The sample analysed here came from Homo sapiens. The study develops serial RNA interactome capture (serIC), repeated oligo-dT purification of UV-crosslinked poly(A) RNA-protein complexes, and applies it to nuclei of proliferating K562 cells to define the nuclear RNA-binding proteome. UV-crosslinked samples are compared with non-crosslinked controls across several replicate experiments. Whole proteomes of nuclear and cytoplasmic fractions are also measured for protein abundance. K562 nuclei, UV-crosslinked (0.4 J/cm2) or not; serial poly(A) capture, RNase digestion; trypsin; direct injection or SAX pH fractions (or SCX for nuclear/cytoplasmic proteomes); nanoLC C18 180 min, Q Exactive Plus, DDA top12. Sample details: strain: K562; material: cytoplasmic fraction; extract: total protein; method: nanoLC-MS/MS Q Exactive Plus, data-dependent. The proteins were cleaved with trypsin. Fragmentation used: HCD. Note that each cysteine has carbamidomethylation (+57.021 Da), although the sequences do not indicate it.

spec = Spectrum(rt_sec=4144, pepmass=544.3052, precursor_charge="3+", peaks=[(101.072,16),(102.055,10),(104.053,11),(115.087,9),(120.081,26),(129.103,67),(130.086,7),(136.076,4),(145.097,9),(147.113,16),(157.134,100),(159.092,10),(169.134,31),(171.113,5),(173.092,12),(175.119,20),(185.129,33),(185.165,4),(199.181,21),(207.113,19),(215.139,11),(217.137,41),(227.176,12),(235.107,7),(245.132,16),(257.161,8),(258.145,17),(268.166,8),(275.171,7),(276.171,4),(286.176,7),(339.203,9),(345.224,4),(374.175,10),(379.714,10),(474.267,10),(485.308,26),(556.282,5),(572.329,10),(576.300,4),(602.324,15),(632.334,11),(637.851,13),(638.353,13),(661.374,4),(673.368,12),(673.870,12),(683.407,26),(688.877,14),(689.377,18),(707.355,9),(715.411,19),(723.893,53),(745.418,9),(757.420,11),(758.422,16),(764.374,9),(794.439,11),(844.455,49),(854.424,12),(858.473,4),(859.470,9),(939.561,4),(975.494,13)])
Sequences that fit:
#1 AITAMGFKQPTPIQK [0.99]
Modifications: none
Elemental formula: C74H123N19O20S
Monoisotopic mass: 1629.8912 Da
Mass error: +1.5 ppm
Matched intensity: 50%
Backbone bonds with an ion: 9 of 14
Source protein: Probable ATP-dependent RNA helicase DDX27 (DDX27, Q96GQ7)
Position in protein: 201-215
Order not fixed by the main ion series: A1-I2, G6-F7, K8-Q9, P10-T11, P12-I13
Fragment ions: 101.072 (imm. Q); 104.053 (imm. M); 120.081 (imm. F); 129.103 (y1-H2O+); 130.086 (y1-NH3+); 147.113 (y1+); 157.134 (a2+); 185.129 (b2+); 257.161 (y2-H2O+); 258.145 (y2-NH3+); 268.166 (b3-H2O+); 275.171 (y2+); 286.176 (b3+); 339.203 (b4-H2O+); 485.308 (y4+); 572.329 (y10++); 637.851 (y11++); 638.353 (y11++ isotope); 673.368 (y12++); 673.870 (y12++ isotope); 683.407 (y6+); 723.893 (y13++); 794.439 (y7-NH3+); 939.561 (y8+)